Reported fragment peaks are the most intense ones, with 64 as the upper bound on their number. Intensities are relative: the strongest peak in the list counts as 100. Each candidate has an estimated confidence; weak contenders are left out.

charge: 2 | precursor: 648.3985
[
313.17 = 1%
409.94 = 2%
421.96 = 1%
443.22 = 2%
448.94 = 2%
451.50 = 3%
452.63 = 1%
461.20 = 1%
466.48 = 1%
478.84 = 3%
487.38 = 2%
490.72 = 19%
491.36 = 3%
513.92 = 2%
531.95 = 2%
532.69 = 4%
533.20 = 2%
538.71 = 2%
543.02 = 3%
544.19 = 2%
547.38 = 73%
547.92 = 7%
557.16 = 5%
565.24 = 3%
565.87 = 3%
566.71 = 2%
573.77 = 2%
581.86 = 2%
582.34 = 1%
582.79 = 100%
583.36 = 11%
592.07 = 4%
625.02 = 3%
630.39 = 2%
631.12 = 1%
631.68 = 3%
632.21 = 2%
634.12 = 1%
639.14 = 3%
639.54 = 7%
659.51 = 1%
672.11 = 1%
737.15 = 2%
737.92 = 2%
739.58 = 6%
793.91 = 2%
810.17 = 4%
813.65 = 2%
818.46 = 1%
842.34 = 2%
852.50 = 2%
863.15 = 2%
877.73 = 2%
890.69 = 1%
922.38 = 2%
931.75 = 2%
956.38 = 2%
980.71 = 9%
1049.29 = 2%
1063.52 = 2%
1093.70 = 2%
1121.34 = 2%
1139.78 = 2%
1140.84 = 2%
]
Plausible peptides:
#1 [TMTpro]-LSSFIGAIAI | 80%
Assignments: {"980.71": "b(7)", "639.54": "precursor-18(2+)", "739.58": "b(4)", "1093.70": "b(8)", "852.50": "b(5)"}

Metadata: The sample was prepared from Mus musculus. Recorded for this sample: material: retina; mixed conditions: nine mouse strains at 4, 12 and 18 months, both sexes, plus pooled carrier channel. Digest: trypsin. Spectra from Orbitrap Eclipse, fragmentation method CID. Fragment masses are of low resolution, good to about 0.5 m/z.